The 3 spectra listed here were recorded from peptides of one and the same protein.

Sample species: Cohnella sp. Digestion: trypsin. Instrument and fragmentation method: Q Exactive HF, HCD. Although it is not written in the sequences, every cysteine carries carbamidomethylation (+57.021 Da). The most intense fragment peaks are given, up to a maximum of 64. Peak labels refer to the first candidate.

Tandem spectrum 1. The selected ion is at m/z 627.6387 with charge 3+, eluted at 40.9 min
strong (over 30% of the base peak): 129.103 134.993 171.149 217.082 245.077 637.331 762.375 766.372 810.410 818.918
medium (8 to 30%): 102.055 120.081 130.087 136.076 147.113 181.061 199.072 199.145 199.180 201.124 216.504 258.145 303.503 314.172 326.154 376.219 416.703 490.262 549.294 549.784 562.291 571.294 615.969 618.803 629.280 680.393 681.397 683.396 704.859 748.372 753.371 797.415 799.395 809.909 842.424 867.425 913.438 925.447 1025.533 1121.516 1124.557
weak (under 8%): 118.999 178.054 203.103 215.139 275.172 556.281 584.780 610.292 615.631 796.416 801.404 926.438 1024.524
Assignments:
- y(1), 147.113
- y(2), 275.172
- y(3), 376.219
- y(4), 490.262
- y(5), 637.331
- y(6), 766.372
- y(7), 867.425
- y(12)++, 704.859
- y(13)++, 762.375
- y(14)++, 818.918
- b(2), 245.077
- b(7), 799.395
- b(8), 913.438
- y(1)-H2O, 129.103
- y(1)-NH3, 130.087
- y(2)-NH3, 258.145
- y(10)-H2O, 1121.516
- y(13)-H2O++, 753.371
- y(14)-H2O++, 809.909
- y(14)-NH3++, 810.410
- a(2), 217.082
- internal TT, 203.103
- Imm-E, 102.055
- Imm-F, 120.081
Proposed peptide: DEIDRIGNTTEFNTQK
Probability: 0.99

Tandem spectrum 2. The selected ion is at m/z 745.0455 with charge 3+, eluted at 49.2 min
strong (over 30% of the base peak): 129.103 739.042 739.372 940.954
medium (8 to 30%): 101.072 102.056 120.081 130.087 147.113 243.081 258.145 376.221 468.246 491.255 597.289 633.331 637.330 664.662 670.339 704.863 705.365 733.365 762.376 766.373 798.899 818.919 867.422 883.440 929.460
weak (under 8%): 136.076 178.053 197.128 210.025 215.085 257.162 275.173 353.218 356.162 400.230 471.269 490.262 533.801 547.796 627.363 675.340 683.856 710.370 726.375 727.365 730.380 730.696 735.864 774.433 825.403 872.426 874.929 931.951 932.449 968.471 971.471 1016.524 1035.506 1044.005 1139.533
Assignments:
- y(1), 147.113
- y(2), 275.173
- y(3), 376.221
- y(4), 490.262
- y(5), 637.330
- y(6), 766.373
- y(7), 867.422
- y(8), 968.471
- y(10), 1139.533
- y(12)++, 704.863
- y(13)++, 762.376
- y(14)++, 818.919
- y(15)++, 883.440
- y(16)++, 940.954
- y(17)+++, 670.339
- b(3), 353.218
- b(4), 468.246
- b(5), 597.289
- b(6), 710.370
- b(7), 825.403
- b(8)++, 491.255
- b(9)++, 547.796
- b(11)++, 633.331
- b(12)++, 683.856
- b(14)++, 798.899
- b(15)++, 872.426
- b(16)++, 929.460
- b(18)++, 1044.005
- y(1)-H2O, 129.103
- y(1)-NH3, 130.087
- y(2)-H2O, 257.162
- y(2)-NH3, 258.145
- y(15)-NH3++, 874.929
- y(16)-H2O++, 931.951
- y(16)-NH3++, 932.449
- b(12)-NH3++, 675.340
- b(17)-NH3++, 971.471
- a(2), 197.128
- prec-H2O+++, 739.042
- prec-NH3+++, 739.372
- Imm-Q, 101.072
- Imm-E, 102.056
- Imm-F, 120.081
- y(12)++ isotope, 705.365
Proposed peptide: [-17.0265]-QLKDEIDRIGNTTEFNTQK
Probability: 0.99

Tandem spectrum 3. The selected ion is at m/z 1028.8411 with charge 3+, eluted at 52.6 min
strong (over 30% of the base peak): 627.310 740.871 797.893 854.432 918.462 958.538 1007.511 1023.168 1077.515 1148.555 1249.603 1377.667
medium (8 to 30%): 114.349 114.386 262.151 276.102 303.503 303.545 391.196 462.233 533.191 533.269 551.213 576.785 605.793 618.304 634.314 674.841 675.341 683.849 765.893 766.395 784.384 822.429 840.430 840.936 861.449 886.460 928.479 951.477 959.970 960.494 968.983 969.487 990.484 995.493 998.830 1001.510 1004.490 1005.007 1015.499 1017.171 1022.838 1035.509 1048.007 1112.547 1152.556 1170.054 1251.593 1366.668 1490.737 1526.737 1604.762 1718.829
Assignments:
- y(2), 262.151
- y(3), 391.196
- y(4), 462.233
- y(5), 533.269
- y(6), 634.314
- y(8), 861.449
- y(9), 990.484
- y(10), 1077.515
- y(11), 1148.555
- y(12), 1249.603
- y(13), 1377.667
- y(14), 1490.737
- y(15), 1604.762
- y(16), 1718.829
- y(19)++, 1035.509
- b(3), 276.102
- b(8), 886.460
- b(9), 1015.499
- b(10), 1152.556
- b(10)++, 576.785
- b(11)++, 627.310
- b(12), 1366.668
- b(12)++, 683.849
- b(13)++, 740.871
- b(14)++, 797.893
- b(15)++, 854.432
- b(16)++, 918.462
- b(17)++, 968.983
- b(18)++, 1004.490
- b(19)++, 1048.007
- b(20)++, 1112.547
- b(11)-H2O++, 618.304
- b(12)-H2O++, 674.841
- b(12)-NH3++, 675.341
- b(17)-H2O++, 959.970
- b(18)-H2O++, 995.493
- prec-CH4SO+++, 1007.511
- prec-H2O+++, 1022.838
- prec-NH3+++, 1023.168
- b(17)++ isotope, 969.487
Proposed peptide: M[+15.9949]GAVQNRLEHTINNLQTASENLTAAESR
Probability: 0.99

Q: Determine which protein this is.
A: Flagellin (KB449_35815, A0ABT6TU15, Cohnella hashimotonis).

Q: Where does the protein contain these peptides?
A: QLKDEIDRIGNTTEFNTQK (116-134), DEIDRIGNTTEFNTQK (119-134), MGAVQNRLEHTINNLQTASENLTAAESR (469-496).

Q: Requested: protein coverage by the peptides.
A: Covered residues: 47/538 (9%).